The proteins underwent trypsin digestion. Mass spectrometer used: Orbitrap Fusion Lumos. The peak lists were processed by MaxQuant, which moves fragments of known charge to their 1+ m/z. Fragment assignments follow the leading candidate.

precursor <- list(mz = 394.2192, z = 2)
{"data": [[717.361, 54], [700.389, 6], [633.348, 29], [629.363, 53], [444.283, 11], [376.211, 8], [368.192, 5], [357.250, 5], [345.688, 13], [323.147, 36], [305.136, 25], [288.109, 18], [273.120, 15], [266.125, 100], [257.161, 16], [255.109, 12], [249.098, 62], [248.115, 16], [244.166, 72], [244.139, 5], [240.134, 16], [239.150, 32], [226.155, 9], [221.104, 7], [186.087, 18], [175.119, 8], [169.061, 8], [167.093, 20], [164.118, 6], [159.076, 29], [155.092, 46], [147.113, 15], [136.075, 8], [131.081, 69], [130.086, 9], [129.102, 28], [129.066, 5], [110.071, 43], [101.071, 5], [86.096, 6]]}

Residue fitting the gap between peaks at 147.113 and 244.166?
The two peaks differ by 97.053; this matches proline (P), residue mass 97.053.

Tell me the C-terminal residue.
Lysine (K)

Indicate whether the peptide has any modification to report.
No, none to report.

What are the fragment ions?
244.166 is y2, 131.081 is a2, 629.363 is y6, 159.076 is b2, 129.102 is y1-H2O, 147.113 is y1, 273.120 is internal-GQS, 255.109 is internal-GQS-H2O, 444.283 is y4, 130.086 is y1-NH3, 226.155 is y2-H2O, 86.096 is Imm-L/I, 357.250 is y3, 101.071 is Imm-Q

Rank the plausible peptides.
SAGQSLPK
Chance of being right: 0.99
Alternative assignments: none close

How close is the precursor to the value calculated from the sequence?
Expected m/z 394.2191; deviation +0.4 ppm.

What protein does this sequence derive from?
Uncharacterized protein, isoform C (Dmel\CG30122, E1JGL8), residues 1104 to 1111; number of other genes with the same peptide: 4.

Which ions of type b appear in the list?
b2.